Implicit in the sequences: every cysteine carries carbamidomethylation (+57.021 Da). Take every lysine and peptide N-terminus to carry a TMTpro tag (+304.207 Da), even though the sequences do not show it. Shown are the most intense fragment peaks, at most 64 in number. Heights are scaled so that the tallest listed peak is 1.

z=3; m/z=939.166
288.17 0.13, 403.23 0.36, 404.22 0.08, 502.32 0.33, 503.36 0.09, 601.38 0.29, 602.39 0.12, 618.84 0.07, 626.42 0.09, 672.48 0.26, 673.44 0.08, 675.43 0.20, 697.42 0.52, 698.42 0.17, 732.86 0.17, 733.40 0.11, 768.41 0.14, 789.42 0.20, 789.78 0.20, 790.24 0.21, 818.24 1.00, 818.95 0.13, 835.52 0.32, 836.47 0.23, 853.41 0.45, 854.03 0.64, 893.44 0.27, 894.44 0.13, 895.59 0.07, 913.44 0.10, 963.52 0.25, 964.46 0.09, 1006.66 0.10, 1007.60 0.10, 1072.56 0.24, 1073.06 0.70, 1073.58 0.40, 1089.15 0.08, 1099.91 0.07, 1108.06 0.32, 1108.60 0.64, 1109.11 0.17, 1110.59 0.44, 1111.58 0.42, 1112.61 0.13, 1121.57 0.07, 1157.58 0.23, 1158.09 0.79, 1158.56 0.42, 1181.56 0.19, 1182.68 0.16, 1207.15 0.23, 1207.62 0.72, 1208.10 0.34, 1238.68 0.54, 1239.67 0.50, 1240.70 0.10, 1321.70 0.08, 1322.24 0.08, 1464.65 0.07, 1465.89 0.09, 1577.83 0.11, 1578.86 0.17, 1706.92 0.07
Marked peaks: 288.17 y2, 403.23 y3, 502.32 y4, 601.38 y5, 672.48 y6, 835.52 y7, 963.52 y8, 1110.59 y9, 1181.56 y10, 1238.68 y11, 790.24 y14 2+, 626.42 b3, 697.42 b4, 893.44 b6, 1006.66 b7, 1121.57 b8, 618.84 b9 2+, 675.43 b10 2+, 1464.65 b11, 732.86 b11 2+, 1577.83 b12, 789.78 b12 2+, 818.24 b13 2+, 853.41 b14 2+, 1072.56 b17 2+, 1108.06 b18 2+, 1158.09 b19 2+, 1207.62 b20 2+, 404.22 y3 isotope, 503.36 y4 isotope, 602.39 y5 isotope, 673.44 y6 isotope, 698.42 b4 isotope, 894.44 b6 isotope, 964.46 y8 isotope, 1182.68 y10 isotope, 1239.67 y11 isotope
Possible sequences:
1) SAYAPVLDDLDLGAFQYAVVDLR, probability 0.99
Modifications: only the fixed ones; Theoretical neutral mass: 2814.4765 Da; Share of listed intensity explained: 62%; Source protein: Hydrolase, alpha/beta fold family (KY5_6285c, A0A291QIM4); Organism: Streptomyces formicae; Observed mass: 2814.476 Da

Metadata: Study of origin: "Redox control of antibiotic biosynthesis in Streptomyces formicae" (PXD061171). organism=Streptomyces formicae. Sample details: material: whole-cell biomass; medium: SFM agar; time: 5 days growth. Proteolysis: trypsin. MS2 spectra: CID, acquired on Orbitrap Eclipse. The fragment scans are low resolution (about ±0.5 m/z).